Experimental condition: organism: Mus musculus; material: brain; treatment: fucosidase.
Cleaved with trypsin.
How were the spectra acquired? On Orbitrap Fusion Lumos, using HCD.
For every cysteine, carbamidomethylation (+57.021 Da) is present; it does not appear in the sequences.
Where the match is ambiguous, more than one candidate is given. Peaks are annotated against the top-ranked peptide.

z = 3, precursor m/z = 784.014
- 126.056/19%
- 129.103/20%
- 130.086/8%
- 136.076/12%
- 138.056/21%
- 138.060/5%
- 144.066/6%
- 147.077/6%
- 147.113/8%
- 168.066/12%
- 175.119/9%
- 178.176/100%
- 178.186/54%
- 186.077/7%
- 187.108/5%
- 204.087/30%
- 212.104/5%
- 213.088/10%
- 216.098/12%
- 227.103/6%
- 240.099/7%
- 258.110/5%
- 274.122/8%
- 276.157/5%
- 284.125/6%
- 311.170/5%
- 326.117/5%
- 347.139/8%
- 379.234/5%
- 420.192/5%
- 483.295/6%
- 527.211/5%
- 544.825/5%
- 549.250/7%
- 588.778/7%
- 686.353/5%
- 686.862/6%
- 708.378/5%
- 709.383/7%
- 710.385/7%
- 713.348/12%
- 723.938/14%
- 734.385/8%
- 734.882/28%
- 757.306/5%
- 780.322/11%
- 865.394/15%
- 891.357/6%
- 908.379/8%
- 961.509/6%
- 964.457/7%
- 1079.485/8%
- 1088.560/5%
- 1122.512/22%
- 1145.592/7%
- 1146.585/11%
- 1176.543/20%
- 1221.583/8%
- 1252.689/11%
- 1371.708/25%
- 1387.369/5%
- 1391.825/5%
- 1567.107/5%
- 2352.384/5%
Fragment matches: {"y1 +K": 147.113, "y8": 865.394, "y9 +V": 964.457, "y10 +D": 1079.485, "y11 +P": 1176.543, "y11²⁺": 588.778, "y1-H2O": 129.103, "y1-NH3": 130.086, "b6-H2O": 527.211}
Proposed peptide: EASGEAEATEQAPDVSEQADTSK
Conf.: toss-up, 60%
Alternatives: none